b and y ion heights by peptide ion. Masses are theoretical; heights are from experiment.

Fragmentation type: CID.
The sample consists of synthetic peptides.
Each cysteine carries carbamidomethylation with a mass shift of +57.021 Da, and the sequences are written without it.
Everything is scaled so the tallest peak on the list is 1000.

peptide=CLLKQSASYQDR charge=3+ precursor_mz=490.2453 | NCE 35
175.119 | 56 [y1]
258.154 | 16 [b4^2]
274.122 | 153 [b2]
290.146 | 96 [y2]
291.138 | 105 [y4^2]
322.183 | 28 [b5^2]
334.654 | 245 [y5^2]
365.699 | 84 [b6^2]
370.172 | 76 [y6^2]
387.206 | 351 [b3]
401.218 | 542 [b7^2]
413.688 | 32 [y7^2]
418.204 | 394 [y3]
444.734 | 245 [b8^2]
515.301 | 50 [b4]
541.765 | 130 [y9^2]
581.268 | 387 [y4]
590.295 | 122 [b10^2]
598.307 | 772 [y10^2]
643.360 | 52 [b5]
647.808 | 93 [b11^2]
654.849 | 17 [y11^2]
668.300 | 1000 [y5]
730.392 | 82 [b6]
739.337 | 92 [y6]
801.429 | 146 [b7]
826.369 | 55 [y7]
888.461 | 46 [b8]
954.428 | 3 [y8]
1051.524 | 6 [b9]
1195.607 | 2 [y10]

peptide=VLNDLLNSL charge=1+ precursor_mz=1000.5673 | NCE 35
327.203 | 22 [b3]
333.177 | 7 [y3]
442.230 | 173 [b4]
446.261 | 30 [y4]
555.314 | 514 [b5]
559.345 | 55 [y5]
668.398 | 785 [b6]
674.372 | 52 [y6]
782.441 | 651 [b7]
788.415 | 143 [y7]
869.473 | 1000 [b8]
901.499 | 18 [y8]

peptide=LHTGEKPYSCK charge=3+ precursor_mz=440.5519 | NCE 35
147.113 | 4 [y1]
154.075 | 1 [y2^2]
205.113 | 5 [b4^2]
251.150 | 274 [b2]
269.635 | 2 [b5^2]
279.123 | 1 [y4^2]
307.143 | 6 [y2]
327.649 | 250 [y5^2]
352.198 | 37 [b3]
382.208 | 10 [b7^2]
391.697 | 21 [y6^2]
394.175 | 26 [y3]
409.219 | 4 [b4]
456.218 | 2 [y7^2]
463.740 | 5 [b8^2]
484.729 | 92 [y8^2]
507.256 | 6 [b9^2]
535.253 | 1000 [y9^2]
538.262 | 42 [b5]
557.239 | 25 [y4]
587.271 | 25 [b10^2]
603.782 | 61 [y10^2]
654.292 | 104 [y5]
666.357 | 43 [b6]
763.410 | 4 [b7]
782.387 | 7 [y6]
911.429 | 1 [y7]
968.451 | 1 [y8]
1069.498 | 1 [y9]

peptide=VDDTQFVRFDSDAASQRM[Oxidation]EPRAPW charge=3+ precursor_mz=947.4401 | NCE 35
302.150 | 40 [y2]
313.674 | 3 [y5^2]
373.187 | 20 [y3]
431.177 | 8 [b4]
481.241 | 3 [b8^2]
529.764 | 16 [y8^2]
559.236 | 2 [b5]
593.793 | 15 [y9^2]
626.341 | 899 [y5]
637.309 | 10 [y10^2]
672.828 | 18 [y11^2]
706.304 | 23 [b6]
708.346 | 1000 [y12^2]
755.383 | 58 [y6]
765.860 | 3 [y13^2]
784.355 | 16 [b14^2]
805.373 | 21 [b7]
809.376 | 487 [y14^2]
866.889 | 28 [y15^2]
902.419 | 62 [y7]
940.423 | 5 [y16^2]
961.474 | 27 [b8]
969.951 | 66 [b17^2]
1018.474 | 10 [y17^2]
1043.468 | 33 [b18^2]
1107.990 | 942 [b19^2]
1108.542 | 942 [b9]
1141.542 | 6 [y19^2]
1186.579 | 3 [y9]
1205.572 | 16 [y20^2]
1223.569 | 429 [b10]
1310.601 | 8 [b11]
1425.628 | 557 [b12]
1496.665 | 9 [b13]
1567.702 | 18 [b14]
1654.734 | 7 [b15]
1782.793 | 7 [b16]

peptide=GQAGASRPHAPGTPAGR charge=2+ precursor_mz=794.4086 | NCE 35
232.140 | 19 [y2]
257.124 | 69 [b3]
303.178 | 184 [y3]
314.146 | 72 [b4]
385.183 | 5 [b5]
400.230 | 56 [y4]
431.718 | 1000 [b9^2]
432.228 | 123 [y9^2]
467.236 | 23 [b10^2]
472.215 | 179 [b6]
480.754 | 25 [y10^2]
501.278 | 65 [y5]
544.273 | 37 [b12^2]
558.805 | 134 [y11^2]
602.321 | 152 [y12^2]
628.316 | 7 [b7]
643.323 | 68 [b14^2]
655.352 | 115 [y7]
666.350 | 308 [y14^2]
678.842 | 626 [b15^2]
726.389 | 105 [y8]
765.898 | 915 [y16^2]
862.428 | 36 [b9]
933.465 | 43 [b10]
960.501 | 16 [y10]
1030.518 | 75 [b11]
1087.539 | 50 [b12]
1116.602 | 966 [y11]
1188.587 | 286 [b13]
1203.634 | 22 [y12]
1356.677 | 168 [b15]
1413.698 | 62 [b16]